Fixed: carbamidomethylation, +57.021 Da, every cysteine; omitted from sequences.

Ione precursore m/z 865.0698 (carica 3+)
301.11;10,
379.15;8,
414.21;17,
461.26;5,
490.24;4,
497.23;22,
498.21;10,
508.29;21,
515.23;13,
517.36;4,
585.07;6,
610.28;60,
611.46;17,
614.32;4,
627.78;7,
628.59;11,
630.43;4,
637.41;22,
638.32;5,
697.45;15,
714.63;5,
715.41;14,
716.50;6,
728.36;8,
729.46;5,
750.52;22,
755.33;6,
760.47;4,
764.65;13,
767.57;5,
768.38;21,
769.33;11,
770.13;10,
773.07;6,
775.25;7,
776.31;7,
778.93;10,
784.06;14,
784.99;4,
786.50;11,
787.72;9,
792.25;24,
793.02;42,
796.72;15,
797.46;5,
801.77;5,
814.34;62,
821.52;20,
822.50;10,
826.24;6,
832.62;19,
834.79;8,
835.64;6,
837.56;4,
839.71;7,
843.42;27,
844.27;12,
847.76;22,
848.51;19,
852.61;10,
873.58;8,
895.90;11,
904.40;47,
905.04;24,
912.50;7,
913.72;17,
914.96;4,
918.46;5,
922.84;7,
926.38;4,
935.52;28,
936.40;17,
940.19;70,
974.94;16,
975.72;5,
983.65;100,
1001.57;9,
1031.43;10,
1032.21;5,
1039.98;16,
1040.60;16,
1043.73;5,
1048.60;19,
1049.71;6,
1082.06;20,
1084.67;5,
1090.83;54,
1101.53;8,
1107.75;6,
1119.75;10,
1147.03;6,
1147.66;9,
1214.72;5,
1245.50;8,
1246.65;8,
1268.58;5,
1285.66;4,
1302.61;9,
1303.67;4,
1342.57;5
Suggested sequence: (+43.01)-GAEITISASGADENDALNALEETMK - probable, 85%
Modified residues: carbamylation on the N-terminus
Precursor mass error: +0.6 ppm
Share of listed intensity explained: 51%
Backbone bonds with an ion: 17 of 24
Protein's organism: Bacillus subtilis
Peak labels: 301.11 = b3, 379.15 = y3, 414.21 = b4, 497.23 = b5-H2O, 498.21 = b5-H2O iso1, 508.29 = y4, 515.23 = b5, 614.32 = b13-H2O++, 637.41 = y5, 638.32 = y5 iso1, 697.45 = b7-H2O, 715.41 = b7, 716.50 = b7 iso1, 750.52 = y6, 764.65 = b16-H2O++, 768.38 = b8-H2O, 769.33 = b8-H2O iso1, 786.50 = b8, 821.52 = y7, 822.50 = y7 iso1, 832.62 = y15++, 873.58 = b9, 904.40 = y17++, 912.50 = b10-H2O, 913.72 = b19-H2O++, 918.46 = y8-NH3, 935.52 = y8, 936.40 = y8 iso1, 940.19 = y18++, 983.65 = y19++, 1001.57 = b11, 1039.98 = y20++, 1043.73 = b21++, 1048.60 = y9, 1049.71 = y9 iso1, 1090.83 = y21++, 1119.75 = y10, 1147.03 = y22++

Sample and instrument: The sample comes from Bacillus subtilis subsp. subtilis str. 168. Cells sonicated; optional small-protein enrichment on 8.5 nm pore styrene-divinylbenzene resin; TCEP/iodoacetamide; digestion with trypsin, Lys-C or Arg-C (RapiGest in main experiment); C18 tips; nanoLC C18 20 cm; top20 CID on Orbitrap Elite or top10 HCD on Q Exactive. Recorded for this sample: strain: 168 trp+; material: cells; extract: Lys-C digest; method: LTQ Orbitrap Elite, CID. Digestion was done with trypsin. Fragmentation | CID. Fragment masses are of low resolution, good to about 0.5 m/z.